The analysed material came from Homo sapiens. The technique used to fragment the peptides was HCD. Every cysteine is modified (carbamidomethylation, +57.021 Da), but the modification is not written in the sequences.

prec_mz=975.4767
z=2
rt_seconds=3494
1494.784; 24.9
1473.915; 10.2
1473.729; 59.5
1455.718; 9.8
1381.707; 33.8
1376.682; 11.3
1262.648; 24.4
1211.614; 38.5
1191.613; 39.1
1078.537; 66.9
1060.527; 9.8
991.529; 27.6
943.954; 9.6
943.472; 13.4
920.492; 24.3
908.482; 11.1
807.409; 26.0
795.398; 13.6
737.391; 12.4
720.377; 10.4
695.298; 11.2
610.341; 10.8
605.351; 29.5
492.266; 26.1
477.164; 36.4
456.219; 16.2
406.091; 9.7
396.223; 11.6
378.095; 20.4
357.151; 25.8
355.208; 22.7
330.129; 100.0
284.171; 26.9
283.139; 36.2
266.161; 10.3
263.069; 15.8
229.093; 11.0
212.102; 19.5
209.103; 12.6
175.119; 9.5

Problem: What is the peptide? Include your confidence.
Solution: VDDM(ox)PNALSALSDLHAHK, 99%

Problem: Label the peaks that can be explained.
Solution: 330.129 (b3) | 477.164 (b4) | 283.139 (internal PNA) | 605.351 (y5) | 991.529 (y9) | 284.171 (y2) | 492.266 (y4) | 807.409 (y7) | 920.492 (y8) | 355.208 (y3) | 378.095 (internal DDM(ox)) | 943.472 (p-CH4SO++) | 737.391 (y14++) | 396.223 (internal PNAL) | 695.298 (b7-CH4SO) | 720.377 (y6) | 266.161 (y2-H2O)

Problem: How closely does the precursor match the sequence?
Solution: The m/z should be 975.4729 in theory, so the error is +3.9 ppm.